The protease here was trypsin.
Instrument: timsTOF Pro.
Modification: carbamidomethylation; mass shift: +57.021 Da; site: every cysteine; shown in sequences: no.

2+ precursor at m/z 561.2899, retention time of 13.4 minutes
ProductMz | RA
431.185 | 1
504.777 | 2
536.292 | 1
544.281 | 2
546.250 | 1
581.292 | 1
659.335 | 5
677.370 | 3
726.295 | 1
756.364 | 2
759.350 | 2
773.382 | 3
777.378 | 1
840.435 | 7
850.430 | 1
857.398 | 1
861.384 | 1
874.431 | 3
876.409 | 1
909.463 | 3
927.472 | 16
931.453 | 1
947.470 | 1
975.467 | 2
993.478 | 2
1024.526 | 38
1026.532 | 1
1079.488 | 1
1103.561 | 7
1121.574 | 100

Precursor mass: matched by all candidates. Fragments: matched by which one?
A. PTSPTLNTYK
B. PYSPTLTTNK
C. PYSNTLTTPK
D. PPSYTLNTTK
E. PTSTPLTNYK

Candidate D. A count of matched b and y ions gives 2 for A, 5 for B, 3 for C, 9 for D and 2 for E.

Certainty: confident, 99%
Peak labels: 1121.57 (prec), 1024.53 (y9), 927.47 (y8), 840.44 (y7), 659.34 (b6), 874.43 (b8), 677.37 (y6), 909.46 (y8-18), 773.38 (b7), 975.47 (b9), 756.36 (b7-17), 857.40 (b8-17), 546.25 (b5), 947.47 (a9)